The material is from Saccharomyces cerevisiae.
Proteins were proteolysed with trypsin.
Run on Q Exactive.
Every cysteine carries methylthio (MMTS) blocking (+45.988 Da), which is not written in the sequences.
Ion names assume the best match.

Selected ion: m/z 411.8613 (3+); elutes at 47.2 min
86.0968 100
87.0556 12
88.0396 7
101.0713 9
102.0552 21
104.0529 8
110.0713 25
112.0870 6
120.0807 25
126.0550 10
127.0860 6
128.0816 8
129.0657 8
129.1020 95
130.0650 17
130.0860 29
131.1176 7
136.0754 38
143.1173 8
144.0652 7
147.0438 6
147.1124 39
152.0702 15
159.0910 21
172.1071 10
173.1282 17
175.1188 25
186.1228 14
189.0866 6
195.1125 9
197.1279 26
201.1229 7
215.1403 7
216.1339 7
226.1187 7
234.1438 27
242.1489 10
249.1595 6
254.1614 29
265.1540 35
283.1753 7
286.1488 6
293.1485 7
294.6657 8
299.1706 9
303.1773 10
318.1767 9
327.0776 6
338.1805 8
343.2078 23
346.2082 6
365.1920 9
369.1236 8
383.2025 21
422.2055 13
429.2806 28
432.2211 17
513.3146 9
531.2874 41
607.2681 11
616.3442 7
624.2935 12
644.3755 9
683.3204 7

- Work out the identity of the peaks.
  - 147.1124: y1 +K
- 234.1438: y2 +S
- 422.2055: y4 +GM
- 254.1614: b2 +RP
- 383.2025: b3 +E
- 683.3204: b5 +WN
- 129.1020: y1-H2O
- 130.0860: y1-NH3
- 216.1339: y2-H2O
- 87.0556: Imm-N
- 102.0552: Imm-E
- 104.0529: Imm-M
- 112.0870: Imm-R-NH3
- 159.0910: Imm-W

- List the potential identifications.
  RPEWNEGMSK - 0.99